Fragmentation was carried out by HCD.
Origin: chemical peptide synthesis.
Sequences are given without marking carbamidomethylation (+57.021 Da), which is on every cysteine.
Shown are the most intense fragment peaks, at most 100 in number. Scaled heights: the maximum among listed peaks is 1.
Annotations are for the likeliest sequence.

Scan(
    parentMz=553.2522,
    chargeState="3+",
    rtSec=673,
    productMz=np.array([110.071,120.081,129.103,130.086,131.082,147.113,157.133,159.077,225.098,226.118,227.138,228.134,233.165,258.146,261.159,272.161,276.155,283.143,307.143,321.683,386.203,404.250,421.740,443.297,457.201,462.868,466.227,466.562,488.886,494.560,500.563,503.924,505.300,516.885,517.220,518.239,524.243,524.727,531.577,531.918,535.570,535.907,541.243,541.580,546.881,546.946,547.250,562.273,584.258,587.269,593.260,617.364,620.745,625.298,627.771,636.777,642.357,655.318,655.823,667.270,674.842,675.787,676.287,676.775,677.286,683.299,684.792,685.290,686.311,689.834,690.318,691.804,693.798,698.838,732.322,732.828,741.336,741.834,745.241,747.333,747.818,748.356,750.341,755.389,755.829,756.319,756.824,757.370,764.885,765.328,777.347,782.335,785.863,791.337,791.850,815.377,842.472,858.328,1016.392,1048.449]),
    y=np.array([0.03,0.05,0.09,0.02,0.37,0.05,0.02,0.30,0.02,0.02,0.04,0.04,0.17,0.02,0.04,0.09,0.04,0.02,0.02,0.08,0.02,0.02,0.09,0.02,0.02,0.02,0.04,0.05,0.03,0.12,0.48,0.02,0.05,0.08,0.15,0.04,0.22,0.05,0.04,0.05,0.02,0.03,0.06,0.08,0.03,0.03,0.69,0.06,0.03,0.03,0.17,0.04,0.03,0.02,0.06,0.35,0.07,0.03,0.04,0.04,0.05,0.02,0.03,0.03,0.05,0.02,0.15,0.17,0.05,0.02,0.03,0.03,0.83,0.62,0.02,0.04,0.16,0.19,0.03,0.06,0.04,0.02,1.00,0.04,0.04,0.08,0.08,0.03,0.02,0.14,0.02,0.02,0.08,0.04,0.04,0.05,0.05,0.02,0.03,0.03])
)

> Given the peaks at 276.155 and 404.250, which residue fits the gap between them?
That is a gap of 128.095, so it matches lysine (K) (residue mass 128.095).

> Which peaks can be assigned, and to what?
y1	147.113
y2	276.155
y3	404.250
y4	505.300
y5	642.357
y5^2	321.683
y8	1048.449
y8^2	524.727
y9^2	593.260
y10^2	636.777
y11^2	693.798
y11^3	462.868
y12^2	750.341
y12^3	500.563
y13^2	785.863
y13^3	524.243
b2	159.077
b3	272.161
b4	386.203
b9	1016.392
b12^2	691.804
b13^2	756.319
y1-H2O	129.103
y1-NH3	130.086
y2-H2O	258.146
y9-H2O^2	584.258
y10-H2O^2	627.771
y11-H2O^2	684.792
y11-NH3^2	685.290
y12-H2O^2	741.336
y12-NH3^2	741.834
y13-NH3^2	777.347
a2	131.082
precursor-H2O^3	547.250
internal SH	225.098
internal LN	228.134
immonium H	110.071
b13^2 13C	756.824

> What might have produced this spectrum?
SALNSHCMDHTKEK
Estimated probability: 99%
Runners-up: nothing close